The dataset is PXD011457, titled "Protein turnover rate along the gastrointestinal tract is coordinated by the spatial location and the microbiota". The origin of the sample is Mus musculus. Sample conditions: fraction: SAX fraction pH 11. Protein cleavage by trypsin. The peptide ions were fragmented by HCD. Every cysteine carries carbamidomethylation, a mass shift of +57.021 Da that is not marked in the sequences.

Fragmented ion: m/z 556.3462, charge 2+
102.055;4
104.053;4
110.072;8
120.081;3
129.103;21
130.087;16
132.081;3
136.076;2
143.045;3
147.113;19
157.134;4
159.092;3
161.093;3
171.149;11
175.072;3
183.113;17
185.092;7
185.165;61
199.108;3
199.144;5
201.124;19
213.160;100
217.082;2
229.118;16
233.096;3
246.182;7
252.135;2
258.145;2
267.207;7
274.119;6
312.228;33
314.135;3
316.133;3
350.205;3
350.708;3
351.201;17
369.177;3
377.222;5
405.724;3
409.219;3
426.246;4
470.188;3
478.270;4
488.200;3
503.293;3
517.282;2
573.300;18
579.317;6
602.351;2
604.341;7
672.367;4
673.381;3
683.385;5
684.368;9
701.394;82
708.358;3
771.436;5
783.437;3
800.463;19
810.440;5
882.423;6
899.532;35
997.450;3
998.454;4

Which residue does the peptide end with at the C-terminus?
K, that is, lysine.

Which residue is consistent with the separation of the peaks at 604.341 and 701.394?
Delta = 97.053; match: proline (P) (residue mass 97.053).

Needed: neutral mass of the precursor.
From (m/z − 1.00728) × 2 we get 1110.678 Da.

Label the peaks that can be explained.
y(1) +K = 147.11, y(4) +ARE = 503.29, y(5) +T = 604.34, y(6) +P = 701.39, y(6)^2+ = 351.20, y(7) +V = 800.46, y(8) +V = 899.53, b(2) +VI = 213.16, b(3) +V = 312.23, y(1)-18 = 129.10, y(1)-17 = 130.09, y(2)-18 = 258.15, y(6)-18 = 683.39, y(6)-17 = 684.37, y(7)-17 = 783.44, a(2) = 185.17, int(VV-28) = 171.15, int(PT) = 199.11, int(VV) = 199.14, int(PTAR) = 426.25, imm(E) = 102.06

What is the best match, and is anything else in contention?
VIVVPTAREK, confident, 99%
Probable second peptide in the scan: LDSSETTMVK/2 at m/z 555.77, with b(2) = 229.12, y(2) = 246.18, y(3) = 377.22, y(4) = 478.27, y(5) = 579.32, y(6) = 708.36, y(8) = 882.42, y(9) = 997.45